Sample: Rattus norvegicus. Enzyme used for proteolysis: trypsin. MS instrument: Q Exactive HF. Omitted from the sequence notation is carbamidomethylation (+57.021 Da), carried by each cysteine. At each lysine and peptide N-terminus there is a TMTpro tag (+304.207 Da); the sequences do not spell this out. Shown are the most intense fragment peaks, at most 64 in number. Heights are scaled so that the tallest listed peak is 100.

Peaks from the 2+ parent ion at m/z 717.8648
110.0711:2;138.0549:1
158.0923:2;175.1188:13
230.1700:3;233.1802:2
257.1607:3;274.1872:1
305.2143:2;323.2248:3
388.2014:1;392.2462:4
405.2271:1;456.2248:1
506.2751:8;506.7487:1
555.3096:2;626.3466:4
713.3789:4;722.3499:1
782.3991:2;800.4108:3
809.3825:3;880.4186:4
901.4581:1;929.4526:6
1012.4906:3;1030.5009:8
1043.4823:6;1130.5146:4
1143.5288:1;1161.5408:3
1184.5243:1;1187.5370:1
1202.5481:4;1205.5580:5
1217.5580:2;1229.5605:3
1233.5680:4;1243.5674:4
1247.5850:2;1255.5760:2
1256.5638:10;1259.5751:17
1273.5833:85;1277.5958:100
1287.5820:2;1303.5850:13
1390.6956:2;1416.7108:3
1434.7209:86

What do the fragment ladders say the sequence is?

The precursor appears at m/z 717.8648 with charge 2+; its neutral mass is 1433.715 Da.

y series, C-terminal residue first, counted from water plus a proton (19.018):
y1 175.1188: +156.1010 = R
y2 274.1872: +99.0684 = V
y3 405.2271: +131.0399 = M
y4 506.2751: +101.0480 = T
y6 722.3499: +216.0748 = possibly D + T, or E + S (order not shown)
y7 809.3825: +87.0326 = S
y8 880.4186: +71.0361 = A
y9 1043.4823: +163.0637 = Y
Taking the last y ion from MH+ leaves 391.24 = S with the terminal +304.21

The b series goes from the N-terminus, and its starting value is a proton (1.007):
b1 392.2462: +391.2389 = S with the terminal +304.21
b2 555.3096: +163.0634 = Y
b3 626.3466: +71.0370 = A
b4 713.3789: +87.0323 = S
b5 800.4108: +87.0319 = S
b6 929.4526: +129.0418 = E
b7 1030.5009: +101.0483 = T
b8 1161.5408: +131.0399 = M
Going from the last b ion to the whole peptide (MH+ minus water): 255.17 = possibly R + V (order not shown)

Matched to SYASSETMVR, 1433.715 Da calc.

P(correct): 99%
Fragment ions:
  1434.7209 precursor
  175.1188 y1
  506.2751 y4
  1030.5009 b7
  929.4526 b6
  1043.4823 y9
  713.3789 b4
  880.4186 y8
  392.2462 b1
  626.3466 b3
  1161.5408 b8
  809.3825 y7
  1012.4906 b7-H2O
  257.1607 y2-NH3
  800.4108 b5
  305.2143 whole tag
  555.3096 b2
  782.3991 b5-H2O
  158.0923 y1-NH3
  722.3499 y6
  1143.5288 b8-H2O
  274.1872 y2
  405.2271 y3
  388.2014 y3-NH3
  901.4581 a6